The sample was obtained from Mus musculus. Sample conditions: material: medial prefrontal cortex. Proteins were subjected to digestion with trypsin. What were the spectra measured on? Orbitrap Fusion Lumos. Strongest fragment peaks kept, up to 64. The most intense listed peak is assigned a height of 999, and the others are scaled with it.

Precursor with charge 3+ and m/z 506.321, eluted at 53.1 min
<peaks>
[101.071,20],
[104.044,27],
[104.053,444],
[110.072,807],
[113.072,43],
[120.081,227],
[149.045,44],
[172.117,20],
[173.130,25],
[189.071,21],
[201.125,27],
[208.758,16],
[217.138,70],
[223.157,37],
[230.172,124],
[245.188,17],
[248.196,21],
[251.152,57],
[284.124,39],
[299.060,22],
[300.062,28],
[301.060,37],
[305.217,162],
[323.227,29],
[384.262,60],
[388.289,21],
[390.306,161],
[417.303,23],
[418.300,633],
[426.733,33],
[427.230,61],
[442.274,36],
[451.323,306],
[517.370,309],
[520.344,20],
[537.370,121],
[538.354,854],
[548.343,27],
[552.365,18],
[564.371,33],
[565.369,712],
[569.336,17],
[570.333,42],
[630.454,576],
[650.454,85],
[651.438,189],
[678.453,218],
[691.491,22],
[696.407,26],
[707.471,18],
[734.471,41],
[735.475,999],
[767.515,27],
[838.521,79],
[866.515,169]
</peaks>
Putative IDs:
1. [TMTpro]-LFIGMISK[TMTpro] - near certain, 99%
Chemical formula: C59[13C]14H123N11[15N]4O16S
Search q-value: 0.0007
Organism: Mus musculus
Measured neutral mass: 1515.941 Da
Assigned peaks: 451.32 y1, 538.35 y2, 651.44 y3, 418.30 b1, 565.37 b2, 678.45 b3, 735.48 b4, 866.52 b5, 520.34 y2-H2O, 390.31 a1, 537.37 a2, 650.45 a3, 838.52 a5, 173.13 IS-CO internal, 189.07 GM internal, 201.13 IS internal, 104.05 immonium M, 120.08 immonium F, 305.22 cleaved tag